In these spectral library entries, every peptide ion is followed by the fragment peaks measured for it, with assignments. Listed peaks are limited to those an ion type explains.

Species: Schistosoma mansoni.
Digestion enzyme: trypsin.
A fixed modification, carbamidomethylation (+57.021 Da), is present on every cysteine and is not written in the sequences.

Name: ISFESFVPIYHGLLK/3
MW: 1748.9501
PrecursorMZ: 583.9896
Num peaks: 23
129.102 27 y(1)-H2O
130.086 13 y(1)-NH3
136.076 31 immonium Y
147.113 22 y(1)
173.128 24 a(2)
183.112 8 b(2)-H2O
187.145 19 y(3)++
201.123 24 b(2)
260.197 8 y(2)
308.171 8 int HGL
346.139 20 int SFE-H2O
358.154 6 int YHG
364.149 17 int SFE
421.255 8 int HGLL
430.302 22 y(4)
471.234 6 int IYHG
511.270 5 int PIYH
567.364 15 y(5)
568.286 8 int PIYHG
681.375 21 int PIYHGL
730.423 33 y(6)
843.514 6 y(7)
940.561 100 y(8)
Est. probability: 99%